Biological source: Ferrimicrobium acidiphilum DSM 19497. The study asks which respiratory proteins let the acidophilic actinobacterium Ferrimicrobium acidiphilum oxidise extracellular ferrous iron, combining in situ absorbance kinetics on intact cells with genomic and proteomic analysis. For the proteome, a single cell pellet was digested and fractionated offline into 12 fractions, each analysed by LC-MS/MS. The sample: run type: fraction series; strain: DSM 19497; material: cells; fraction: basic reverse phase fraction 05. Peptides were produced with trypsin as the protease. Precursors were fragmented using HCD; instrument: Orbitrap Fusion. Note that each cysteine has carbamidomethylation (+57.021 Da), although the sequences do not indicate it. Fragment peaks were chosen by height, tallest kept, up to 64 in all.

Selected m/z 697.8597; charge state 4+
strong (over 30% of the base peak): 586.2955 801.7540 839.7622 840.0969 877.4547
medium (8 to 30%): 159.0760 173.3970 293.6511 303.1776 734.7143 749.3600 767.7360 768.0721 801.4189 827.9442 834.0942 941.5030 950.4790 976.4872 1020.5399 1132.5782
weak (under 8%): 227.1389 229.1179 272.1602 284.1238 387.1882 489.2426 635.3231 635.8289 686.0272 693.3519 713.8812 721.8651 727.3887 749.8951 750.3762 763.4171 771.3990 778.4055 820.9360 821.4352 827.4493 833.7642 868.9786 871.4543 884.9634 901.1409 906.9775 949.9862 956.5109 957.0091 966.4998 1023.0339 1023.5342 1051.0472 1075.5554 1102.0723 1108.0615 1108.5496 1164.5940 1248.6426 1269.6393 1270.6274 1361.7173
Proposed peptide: SALDTVFRPLANAYHGVVQYPADQR
Conf.: 99%
PTMs: none
Chemical formula: C125H190N36O37
Error: +0.2 ppm
Backbone bonds with an ion: 16 of 24
Protein match: Cell shape-determining protein MreC (mreC, A0A0D8FXX3)
Location: 50-74
Organism: Ferrimicrobium acidiphilum
Measured neutral mass: 2787.410 Da
Annotated peaks:
b2: 159.0760
internal LD: 229.1179
b3: 272.1602
internal PAD: 284.1238
y5^2+: 293.6511
y2: 303.1776
b4: 387.1882
y4: 489.2426
y5: 586.2955
y11^2+: 635.3231
y11^2+ isotope: 635.8289
precursor-18^4+: 693.3519
y19^3+: 734.7143
y6: 749.3600
y20^3+: 767.7360
y20^3+ isotope: 768.0721
y21^3+: 801.4189
y21^3+ isotope: 801.7540
y22^3+: 839.7622
y22^3+ isotope: 840.0969
y23^3+: 877.4547
y24^3+: 901.1409
b17^2+: 906.9775
y17^2+: 949.9862
b18^2+: 956.5109
b18^2+ isotope: 957.0091
y8: 976.4872
b19^2+: 1020.5399
y9: 1075.5554
b20^2+: 1102.0723
y10: 1132.5782
y11: 1269.6393